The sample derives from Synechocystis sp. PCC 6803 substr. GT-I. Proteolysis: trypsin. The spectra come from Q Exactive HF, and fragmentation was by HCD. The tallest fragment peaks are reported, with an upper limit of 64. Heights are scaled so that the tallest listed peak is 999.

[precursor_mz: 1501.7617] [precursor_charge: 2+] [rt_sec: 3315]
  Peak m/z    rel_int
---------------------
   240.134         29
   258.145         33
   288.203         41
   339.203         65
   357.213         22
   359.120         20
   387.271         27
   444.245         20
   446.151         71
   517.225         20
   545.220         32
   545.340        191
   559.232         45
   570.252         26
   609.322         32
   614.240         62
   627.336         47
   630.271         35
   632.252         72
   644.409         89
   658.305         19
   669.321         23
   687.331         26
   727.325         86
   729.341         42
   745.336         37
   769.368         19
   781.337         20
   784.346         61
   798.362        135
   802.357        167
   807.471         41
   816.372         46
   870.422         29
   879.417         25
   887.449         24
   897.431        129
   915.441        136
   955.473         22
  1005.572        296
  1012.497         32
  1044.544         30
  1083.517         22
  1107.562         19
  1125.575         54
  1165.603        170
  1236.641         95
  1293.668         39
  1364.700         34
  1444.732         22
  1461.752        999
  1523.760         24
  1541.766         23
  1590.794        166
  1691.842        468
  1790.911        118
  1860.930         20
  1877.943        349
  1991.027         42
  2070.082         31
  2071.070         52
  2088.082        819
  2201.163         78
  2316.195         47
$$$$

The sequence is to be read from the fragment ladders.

The 2+ precursor at m/z 1501.7617 corresponds to a neutral mass of 3001.509 Da.

Stepping through the y ions from the C-terminus, beginning from water plus a proton (19.018):
y2 288.203: +269.185 = a gap (could be L/I + R, in either order)
y3 387.271: +99.068 = V
y5 545.340: +158.069 = a gap (could be A + S, or G + T, in either order)
y6 644.409: +99.069 = V
y7 807.471: +163.062 = Y
y9 1005.572: +198.101 = a gap (could be P + T, in either order)
y10 1165.603: +160.031 = C(+57.02)
y11 1236.641: +71.038 = A
y12 1364.700: +128.059 = Q
y13 1461.752: +97.052 = P
y14 1590.794: +129.042 = E
y15 1691.842: +101.048 = T
y16 1790.911: +99.069 = V
y17 1877.943: +87.032 = S
y18 1991.027: +113.084 = L/I
y19 2088.082: +97.055 = P
y20 2201.163: +113.081 = L/I
y21 2316.195: +115.032 = D
Remainder from the last y ion to MH+: 686.32 = a stretch that the mass alone does not identify

The b-ion series, read from the N-terminus, with a start of 1.007 (one proton):
b(n) 258.145: +257.138 = a gap (could be E + K, or R + T, in either order)
b(n) 357.213: +99.068 = V
b(n) 444.245: +87.032 = S
b(n) 687.331: +243.086 = a gap (could be D + Q, or E + N, or G + W, in either order)
b(n) 802.357: +115.026 = D
b(n) 915.441: +113.084 = L/I
b(n) 1012.497: +97.056 = P
b(n) 1125.575: +113.078 = L/I
b(n) 1541.766: +416.191 = a stretch that the mass alone does not identify

Result: [257.138 Da]VS[243.086 Da]DLPLSVTEPQAC[Carbamidomethyl][198.101 Da]YV[158.069 Da]V[269.185 Da], incomplete where a mass is shown. L is written for L/I.

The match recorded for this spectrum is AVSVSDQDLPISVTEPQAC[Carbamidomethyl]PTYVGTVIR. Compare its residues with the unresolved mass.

257.138: AVS, 257.138 by calculation
243.086: DQ, 243.086 by calculation
198.101: PT, 198.100 by calculation
158.069: GT, 158.069 by calculation
269.185: IR, 269.185 by calculation
Total: 3001.507 Da calculated, 3001.509 Da from the precursor.

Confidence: secure
Fragment ions: 288.203 -> y2, 387.271 -> y3, 545.340 -> y5, 644.409 -> y6, 807.471 -> y7, 1005.572 -> y9, 1165.603 -> y10, 1236.641 -> y11, 1364.700 -> y12, 1461.752 -> y13, 1590.794 -> y14, 1691.842 -> y15, 1790.911 -> y16, 1877.943 -> y17, 1991.027 -> y18, 2088.082 -> y19, 1044.544 -> y19^2, 2201.163 -> y20, 2316.195 -> y21, 258.145 -> b3, 357.213 -> b4, 444.245 -> b5, 687.331 -> b7, 802.357 -> b8, 915.441 -> b9, 1012.497 -> b10, 1125.575 -> b11, 1541.766 -> b15, 1444.732 -> y13-17, 887.449 -> y16-17^2, 1860.930 -> y17-17, 2070.082 -> y19-18, 2071.070 -> y19-17, 240.134 -> b3-18, 339.203 -> b4-18, 669.321 -> b7-18, 784.346 -> b8-18, 897.431 -> b9-18, 1107.562 -> b11-18, 1293.668 -> b13-18, 1523.760 -> b15-18, 359.120 -> int DQD, 446.151 -> int SDQD, 627.336 -> int PISVTE